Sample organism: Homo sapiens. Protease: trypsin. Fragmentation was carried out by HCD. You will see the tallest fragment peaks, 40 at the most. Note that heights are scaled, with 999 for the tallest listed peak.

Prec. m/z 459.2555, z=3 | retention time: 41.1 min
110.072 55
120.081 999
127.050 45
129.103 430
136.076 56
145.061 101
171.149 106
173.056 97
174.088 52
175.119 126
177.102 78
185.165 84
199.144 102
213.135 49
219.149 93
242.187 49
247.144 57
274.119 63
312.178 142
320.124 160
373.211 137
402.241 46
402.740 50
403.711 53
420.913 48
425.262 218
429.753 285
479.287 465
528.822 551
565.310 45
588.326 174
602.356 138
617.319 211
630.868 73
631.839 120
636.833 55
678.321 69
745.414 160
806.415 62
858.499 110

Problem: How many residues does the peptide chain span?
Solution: The peptide has 12 residues.

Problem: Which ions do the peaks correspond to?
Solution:
120.08  imm. F
129.10  y1-H2O
145.06  a2
171.15  internal-VV-CO
173.06  b2
199.14  internal-VV
219.15  internal-FV-CO
242.19  internal-LK
247.14  internal-FV
320.12  b3
373.21  y6²⁺
420.91  y11³⁺
429.75  y7²⁺
479.29  y8²⁺
528.82  y9²⁺
602.36  y10²⁺
617.32  y5
630.87  y11²⁺
745.41  y6
858.50  y7

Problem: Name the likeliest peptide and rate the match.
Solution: N(+0.98)GFVVLKGRPC(+57.02)K
Assignment confidence: 99%